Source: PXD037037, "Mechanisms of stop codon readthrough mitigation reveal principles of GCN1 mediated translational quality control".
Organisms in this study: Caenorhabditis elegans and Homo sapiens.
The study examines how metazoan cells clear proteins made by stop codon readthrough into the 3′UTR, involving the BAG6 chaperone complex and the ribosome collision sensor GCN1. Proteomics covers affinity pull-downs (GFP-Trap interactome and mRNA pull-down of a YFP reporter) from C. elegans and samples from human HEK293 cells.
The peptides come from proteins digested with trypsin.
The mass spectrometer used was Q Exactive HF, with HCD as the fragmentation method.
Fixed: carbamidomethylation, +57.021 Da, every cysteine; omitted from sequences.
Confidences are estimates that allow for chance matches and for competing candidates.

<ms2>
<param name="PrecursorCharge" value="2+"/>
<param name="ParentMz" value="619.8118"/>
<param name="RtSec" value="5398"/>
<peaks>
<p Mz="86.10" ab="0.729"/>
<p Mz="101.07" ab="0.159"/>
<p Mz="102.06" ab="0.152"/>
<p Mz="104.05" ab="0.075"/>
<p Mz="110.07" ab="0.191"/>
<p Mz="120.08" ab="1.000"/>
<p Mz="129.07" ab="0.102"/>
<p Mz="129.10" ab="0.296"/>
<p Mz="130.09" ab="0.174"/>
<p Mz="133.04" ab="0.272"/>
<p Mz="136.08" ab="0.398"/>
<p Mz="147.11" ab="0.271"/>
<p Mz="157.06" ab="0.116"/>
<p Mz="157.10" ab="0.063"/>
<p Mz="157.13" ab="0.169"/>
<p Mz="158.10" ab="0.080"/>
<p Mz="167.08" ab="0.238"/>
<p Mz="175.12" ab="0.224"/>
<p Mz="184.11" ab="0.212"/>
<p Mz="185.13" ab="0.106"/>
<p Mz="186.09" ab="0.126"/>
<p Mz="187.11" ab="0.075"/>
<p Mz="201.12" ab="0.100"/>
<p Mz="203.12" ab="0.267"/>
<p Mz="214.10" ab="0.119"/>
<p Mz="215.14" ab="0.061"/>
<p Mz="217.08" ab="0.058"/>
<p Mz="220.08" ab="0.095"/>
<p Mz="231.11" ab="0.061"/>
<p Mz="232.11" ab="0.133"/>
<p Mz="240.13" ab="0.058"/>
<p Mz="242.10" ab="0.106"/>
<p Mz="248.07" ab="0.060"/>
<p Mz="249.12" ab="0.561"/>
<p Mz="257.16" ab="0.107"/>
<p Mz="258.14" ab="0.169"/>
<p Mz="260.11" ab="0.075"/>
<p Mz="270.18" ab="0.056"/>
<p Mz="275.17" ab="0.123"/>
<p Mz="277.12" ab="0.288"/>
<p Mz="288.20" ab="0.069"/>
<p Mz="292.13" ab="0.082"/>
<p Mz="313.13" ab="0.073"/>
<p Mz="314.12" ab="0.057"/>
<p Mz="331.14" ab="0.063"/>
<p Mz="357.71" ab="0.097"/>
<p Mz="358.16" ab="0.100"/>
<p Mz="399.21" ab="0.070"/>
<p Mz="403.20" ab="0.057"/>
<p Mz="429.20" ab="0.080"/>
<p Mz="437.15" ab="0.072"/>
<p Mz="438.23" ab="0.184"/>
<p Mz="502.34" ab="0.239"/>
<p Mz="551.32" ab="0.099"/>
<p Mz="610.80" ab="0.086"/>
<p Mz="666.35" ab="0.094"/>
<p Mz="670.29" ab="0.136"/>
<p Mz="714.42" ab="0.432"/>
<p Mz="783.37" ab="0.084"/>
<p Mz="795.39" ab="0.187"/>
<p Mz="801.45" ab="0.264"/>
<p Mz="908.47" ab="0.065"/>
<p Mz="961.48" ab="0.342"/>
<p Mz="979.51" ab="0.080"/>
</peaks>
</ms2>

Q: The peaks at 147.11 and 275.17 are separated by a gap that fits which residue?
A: The gap equals 128.06 and corresponds to glutamine (Q), which has a residue mass of 128.06.

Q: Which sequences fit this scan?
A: QMAIEDIYQK [firm, 99%]

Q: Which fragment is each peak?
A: 86.10 = imm(L/I) | 101.07 = a1 | 102.06 = imm(E) | 104.05 = imm(M) | 129.10 = y1-H2O | 130.09 = y1-NH3 | 136.08 = imm(Y) | 147.11 = y1 | 232.11 = a2 | 242.10 = b2-H2O | 257.16 = y2-H2O | 258.14 = y2-NH3 | 260.11 = b2 | 275.17 = y2 | 313.13 = b3-H2O | 314.12 = b3-NH3 | 331.14 = b3 | 358.16 = IED internal | 429.20 = AIED internal | 438.23 = y3 | 551.32 = y4 | 610.80 = precursor-H2O²⁺ | 666.35 = y5 | 670.29 = b6-H2O | 783.37 = b7-H2O | 795.39 = y6 | 908.47 = y7 | 979.51 = y8

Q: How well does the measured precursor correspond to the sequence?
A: theoretical_mz=619.8079; error=+6.3 ppm.

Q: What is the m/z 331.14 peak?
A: The signal at m/z 331.14 corresponds to b3, namely the first 3 residues (QMA), charge 1+.

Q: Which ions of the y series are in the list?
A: y1, y2, y3, y4, y5, y6, y7 and y8.

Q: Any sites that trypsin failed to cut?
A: No site was missed.